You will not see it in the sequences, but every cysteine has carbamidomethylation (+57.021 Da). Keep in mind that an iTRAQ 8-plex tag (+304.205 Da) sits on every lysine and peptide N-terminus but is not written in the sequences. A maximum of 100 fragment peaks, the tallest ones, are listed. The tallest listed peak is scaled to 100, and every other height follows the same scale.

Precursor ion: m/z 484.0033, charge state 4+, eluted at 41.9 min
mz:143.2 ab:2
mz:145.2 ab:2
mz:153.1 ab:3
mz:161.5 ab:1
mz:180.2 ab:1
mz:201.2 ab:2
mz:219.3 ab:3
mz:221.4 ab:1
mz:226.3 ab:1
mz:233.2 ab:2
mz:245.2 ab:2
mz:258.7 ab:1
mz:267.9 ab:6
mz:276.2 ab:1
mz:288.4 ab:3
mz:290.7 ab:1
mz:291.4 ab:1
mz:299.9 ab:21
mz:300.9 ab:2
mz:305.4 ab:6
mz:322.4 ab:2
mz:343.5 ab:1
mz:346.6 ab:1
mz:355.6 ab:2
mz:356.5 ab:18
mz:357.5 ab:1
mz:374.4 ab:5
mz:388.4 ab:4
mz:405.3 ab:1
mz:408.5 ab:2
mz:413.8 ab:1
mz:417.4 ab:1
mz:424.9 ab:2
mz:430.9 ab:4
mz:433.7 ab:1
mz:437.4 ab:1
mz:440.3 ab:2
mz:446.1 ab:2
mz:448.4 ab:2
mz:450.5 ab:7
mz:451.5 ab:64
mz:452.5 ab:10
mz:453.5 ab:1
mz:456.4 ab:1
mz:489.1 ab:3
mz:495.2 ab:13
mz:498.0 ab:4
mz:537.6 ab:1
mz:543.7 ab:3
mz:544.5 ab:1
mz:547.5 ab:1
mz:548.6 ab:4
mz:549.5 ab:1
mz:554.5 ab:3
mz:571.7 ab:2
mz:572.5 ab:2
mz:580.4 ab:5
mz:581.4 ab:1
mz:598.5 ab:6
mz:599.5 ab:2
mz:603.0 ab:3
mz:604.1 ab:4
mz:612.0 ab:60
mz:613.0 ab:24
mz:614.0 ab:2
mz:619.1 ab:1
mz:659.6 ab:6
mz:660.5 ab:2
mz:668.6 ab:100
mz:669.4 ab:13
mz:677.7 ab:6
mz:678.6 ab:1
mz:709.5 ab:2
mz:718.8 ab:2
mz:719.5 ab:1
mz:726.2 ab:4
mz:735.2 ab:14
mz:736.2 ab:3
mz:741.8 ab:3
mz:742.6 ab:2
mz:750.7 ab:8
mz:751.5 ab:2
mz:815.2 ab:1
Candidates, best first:
1. CDEERLDIM(+15.99)K, high
PTMs: oxidation on M9
Protein: Dual E2 ubiquitin-conjugating enzyme/E3 ubiquitin-protein ligase BIRC6 (Birc6, A0A0G2JZ53)
Neutral mass: 1931.984 Da
Stretches of unproven order: none
Peak labels: 451.5 -> y1; 598.5 -> y2; 299.9 -> y2 2+; 356.5 -> y3 2+; 548.6 -> y6 2+; 677.7 -> y8 2+; 735.2 -> y9 2+; 580.4 -> b2; 709.5 -> b3; 498.0 -> b5 2+; 554.5 -> b6 2+; 612.0 -> b7 2+; 668.6 -> b8 2+; 452.5 -> y1 13C; 581.4 -> b2 13C; 599.5 -> y2 13C

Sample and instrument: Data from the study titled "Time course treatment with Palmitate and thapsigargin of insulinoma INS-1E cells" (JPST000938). This sample is of Rattus rattus origin. Recorded for this sample: material: INS-1E insulinoma cells; strain: INS-1E. Peptides were generated by digestion with trypsin. Recorded with CID fragmentation (instrument: LTQ Orbitrap Velos). Fragment masses are of low resolution, good to about 0.5 m/z.